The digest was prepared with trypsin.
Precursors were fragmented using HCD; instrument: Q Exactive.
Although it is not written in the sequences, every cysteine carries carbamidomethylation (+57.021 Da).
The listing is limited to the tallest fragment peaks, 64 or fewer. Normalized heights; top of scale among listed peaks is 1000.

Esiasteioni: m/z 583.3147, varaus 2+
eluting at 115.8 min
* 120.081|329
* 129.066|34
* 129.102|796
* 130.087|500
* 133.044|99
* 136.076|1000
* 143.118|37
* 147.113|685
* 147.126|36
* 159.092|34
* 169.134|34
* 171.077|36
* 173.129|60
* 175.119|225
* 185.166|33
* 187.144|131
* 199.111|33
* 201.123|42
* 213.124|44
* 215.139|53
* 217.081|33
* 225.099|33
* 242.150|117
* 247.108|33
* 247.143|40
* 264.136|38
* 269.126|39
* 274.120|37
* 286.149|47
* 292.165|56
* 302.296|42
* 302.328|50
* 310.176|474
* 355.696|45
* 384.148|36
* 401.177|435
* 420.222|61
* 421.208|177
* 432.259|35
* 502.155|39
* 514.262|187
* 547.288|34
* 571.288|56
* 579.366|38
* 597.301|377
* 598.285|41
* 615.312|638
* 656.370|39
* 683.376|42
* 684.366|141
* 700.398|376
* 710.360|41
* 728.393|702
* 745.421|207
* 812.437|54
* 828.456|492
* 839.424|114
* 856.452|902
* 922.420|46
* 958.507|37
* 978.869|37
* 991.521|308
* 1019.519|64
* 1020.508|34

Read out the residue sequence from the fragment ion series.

Precursor at m/z 583.3147 and 2+, hence neutral mass 1164.615 Da.

Start at 1.007 (a proton) and follow the b series from the N-terminus:
b2 286.149: +285.142 = a mass that would fit E + R, or V + W
b3 401.177: +115.028 = D
b4 514.262: +113.085 = L/I
b5 615.312: +101.050 = T
b6 728.393: +113.081 = L/I
b7 856.452: +128.059 = Q
b8 1019.519: +163.067 = Y
Final b -> MH+ less water: 128.09 = K

So far the sequence reads {285.142}DLTLQYK, with masses in place of the unread parts. L = Leu or Ile.

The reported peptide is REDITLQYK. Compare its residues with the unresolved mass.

285.142 Da is RE, whose residues add up to 285.144.
Calculated mass 1164.614 Da; observed 1164.615 Da.

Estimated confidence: 0.99
Identified fragments:
mz,ion
147.113,y1
310.176,y2
286.149,b2
401.177,b3
514.262,b4
615.312,b5
728.393,b6
856.452,b7
1019.519,b8
129.102,y1-H2O
130.087,y1-NH3
292.165,y2-H2O
420.222,y3-H2O
421.208,y3-NH3
269.126,b2-NH3
384.148,b3-NH3
597.301,b5-H2O
598.285,b5-NH3
355.696,b6-H2O^2+
839.424,b7-NH3
700.398,a6
828.456,a7
991.521,a8
187.144,internal IT-CO
215.139,internal IT
242.150,internal LQ
136.076,imm. Y